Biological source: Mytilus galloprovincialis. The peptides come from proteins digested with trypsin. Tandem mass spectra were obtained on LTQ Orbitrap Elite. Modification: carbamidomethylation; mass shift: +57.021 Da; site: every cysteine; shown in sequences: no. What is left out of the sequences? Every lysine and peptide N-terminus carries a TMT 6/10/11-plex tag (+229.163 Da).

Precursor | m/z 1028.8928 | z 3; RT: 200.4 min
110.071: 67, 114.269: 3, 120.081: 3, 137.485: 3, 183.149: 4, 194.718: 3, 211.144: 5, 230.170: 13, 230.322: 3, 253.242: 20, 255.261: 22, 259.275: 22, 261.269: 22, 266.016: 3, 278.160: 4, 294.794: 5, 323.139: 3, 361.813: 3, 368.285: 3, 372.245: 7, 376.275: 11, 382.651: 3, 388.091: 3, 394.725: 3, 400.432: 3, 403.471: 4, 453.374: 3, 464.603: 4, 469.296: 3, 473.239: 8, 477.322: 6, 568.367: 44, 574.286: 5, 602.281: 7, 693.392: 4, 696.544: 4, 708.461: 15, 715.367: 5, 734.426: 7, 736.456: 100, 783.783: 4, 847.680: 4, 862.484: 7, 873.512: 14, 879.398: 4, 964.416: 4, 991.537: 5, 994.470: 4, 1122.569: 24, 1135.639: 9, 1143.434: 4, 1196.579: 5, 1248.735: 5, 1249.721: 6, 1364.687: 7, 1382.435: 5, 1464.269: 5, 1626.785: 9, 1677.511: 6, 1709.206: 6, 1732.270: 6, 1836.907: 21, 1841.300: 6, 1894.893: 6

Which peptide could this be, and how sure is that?
AAPVPAHVYLPLFDEIMEQQETK
Probability correct: 99%
Other candidates: none found

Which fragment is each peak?
736.456 (b6) | 110.071 (imm(H)) | 568.367 (b4) | 1122.569 (y7) | 1836.907 (y13) | 708.461 (a6) | 873.512 (b7) | 230.170 (cleaved tag) | 376.275 (y1) | 1626.785 (y11) | 1135.639 (b9) | 473.239 (internal-PLFD) | 734.426 (y4) | 372.245 (b2) | 602.281 (internal-PLFDE) | 862.484 (y5) | 1364.687 (y9) | 477.322 (y2) | 715.367 (internal-PLFDEI) | 1248.735 (b10) | 211.144 (internal-LP) | 991.537 (y6) | 183.149 (internal-LP-CO) | 469.296 (b3) | 120.081 (imm(F))

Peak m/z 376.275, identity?
The signal at m/z 376.275 corresponds to y1, namely the last residue (K), charge 1+.

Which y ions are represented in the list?
y1, y2, y4, y5, y6, y7, y9, y11 and y13.

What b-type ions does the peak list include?
b2, b3, b4, b6, b7, b9 and b10.

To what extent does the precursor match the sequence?
With a calculated m/z of 1028.8875, the error comes to +5.1 ppm.